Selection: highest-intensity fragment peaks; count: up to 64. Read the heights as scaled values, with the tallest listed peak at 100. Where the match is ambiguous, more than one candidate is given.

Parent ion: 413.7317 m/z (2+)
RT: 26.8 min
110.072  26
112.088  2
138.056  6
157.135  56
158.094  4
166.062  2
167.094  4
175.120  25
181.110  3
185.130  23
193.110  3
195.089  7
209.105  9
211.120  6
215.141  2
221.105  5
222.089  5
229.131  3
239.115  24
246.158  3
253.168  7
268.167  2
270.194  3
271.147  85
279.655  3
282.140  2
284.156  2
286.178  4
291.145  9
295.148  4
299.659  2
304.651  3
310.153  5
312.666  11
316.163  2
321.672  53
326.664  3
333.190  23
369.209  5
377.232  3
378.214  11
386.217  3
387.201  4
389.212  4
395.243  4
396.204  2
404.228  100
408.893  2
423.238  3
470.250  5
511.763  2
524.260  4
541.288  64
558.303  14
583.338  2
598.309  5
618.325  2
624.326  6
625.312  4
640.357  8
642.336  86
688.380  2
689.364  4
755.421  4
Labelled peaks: 110.072 -> immonium H; 112.088 -> immonium R-NH3; 157.135 -> a2; 158.094 -> y1-NH3; 175.120 -> y1; 181.110 -> int. HA-CO; 185.130 -> b2; 209.105 -> int. HA; 211.120 -> int. TH-CO; 215.141 -> int. LT; 221.105 -> int. TH-H2O; 229.131 -> y2-NH3; 239.115 -> int. TH; 246.158 -> y2; 268.167 -> b3-H2O; 271.147 -> y5++; 286.178 -> b3; 310.153 -> int. THA; 312.666 -> y6-H2O++; 316.163 -> y3-NH3; 321.672 -> y6++; 333.190 -> y3; 369.209 -> y7-H2O++; 378.214 -> y7++; 386.217 -> y4-H2O; 387.201 -> y4-NH3; 395.243 -> a4; 404.228 -> y4; 423.238 -> b4; 524.260 -> y5-NH3; 541.288 -> y5; 624.326 -> y6-H2O; 625.312 -> y6-NH3; 642.336 -> y6; 755.421 -> y7
Proposed peptide: ALTHASAR
Reliability: 99%
Calculated monoisotopic mass: 825.4457 Da; Bond coverage: 7 of 7; Protein match: Ribonuclease 3 (rnc, Q2KAE3); Organism: Rhizobium etli; Order not shown by the fragments: none

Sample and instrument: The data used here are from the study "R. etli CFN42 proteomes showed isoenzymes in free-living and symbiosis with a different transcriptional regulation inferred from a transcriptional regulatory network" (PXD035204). Source organism: Rhizobium etli CFN 42. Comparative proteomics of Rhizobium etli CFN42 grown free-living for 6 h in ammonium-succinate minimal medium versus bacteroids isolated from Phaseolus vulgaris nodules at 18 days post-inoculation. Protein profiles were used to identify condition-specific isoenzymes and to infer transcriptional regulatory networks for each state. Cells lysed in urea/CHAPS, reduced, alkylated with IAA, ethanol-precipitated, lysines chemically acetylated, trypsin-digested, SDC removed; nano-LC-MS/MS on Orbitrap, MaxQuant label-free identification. Sample details: strain: CFN42; material: bacteroids from root nodules; setting: symbiosis with Phaseolus vulgaris; time: 18 days post-inoculation. Enzyme: trypsin. The peptide ions were fragmented by HCD; the mass spectrometer was LTQ.